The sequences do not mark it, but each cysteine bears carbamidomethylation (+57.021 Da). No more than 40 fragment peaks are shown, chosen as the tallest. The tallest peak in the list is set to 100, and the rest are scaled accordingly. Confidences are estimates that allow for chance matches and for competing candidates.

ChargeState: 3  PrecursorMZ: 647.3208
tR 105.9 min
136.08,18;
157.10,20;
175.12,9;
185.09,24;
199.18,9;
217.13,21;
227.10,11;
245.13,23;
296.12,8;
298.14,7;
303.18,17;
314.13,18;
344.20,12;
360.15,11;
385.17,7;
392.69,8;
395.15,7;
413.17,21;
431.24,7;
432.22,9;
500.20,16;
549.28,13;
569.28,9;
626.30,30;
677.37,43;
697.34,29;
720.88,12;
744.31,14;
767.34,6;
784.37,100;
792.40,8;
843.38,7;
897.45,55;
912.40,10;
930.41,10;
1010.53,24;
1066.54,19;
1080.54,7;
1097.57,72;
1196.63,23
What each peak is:
ion	m/z
y1 +R	175.12
y2 +Q	303.18
y3 +E	432.22
y4 +H	569.28
y5 +G	626.30
y6 +A	697.34
y7 +S	784.37
y7++	392.69
y8 +L	897.45
y9 +L	1010.53
y10 +S	1097.57
y10++	549.28
y11 +V	1196.63
y13++ +PF	720.88
b2 +SP	185.09
b3 +E	314.13
b4 +A	385.17
b5 +D	500.20
b7 +PF	744.31
b8 +V	843.38
b9 +S	930.41
y7-NH3	767.34
y10-NH3	1080.54
b3-H2O	296.12
a2	157.10
PF-CO internal	217.13
PE internal	227.10
PF internal	245.13
PEA internal	298.14
PFV internal	344.20
DPF internal	360.15
PEAD internal	413.17
Top candidate: SPEADPFVSLLSAGHEQR
ID confidence: 0.98
Modifications: none | Chemical formula: C84H130N24O29 | Backbone bonds with an ion: 15 of 17 | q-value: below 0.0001 | Taxon: Mytilus edulis | Neutral mass: 1938.941 Da | Stretches of unproven order: S1-P2, P6-F7

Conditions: Sample from Mytilus edulis. Conditions of this sample: material: digestive gland mitochondria; extract: phosphoprotein enrichment; treatment: hypoxia-reoxygenation (10 min anoxia, 15 min reoxygenation). The peptides result from digestion with trypsin. Mass spectrometer: Q Exactive.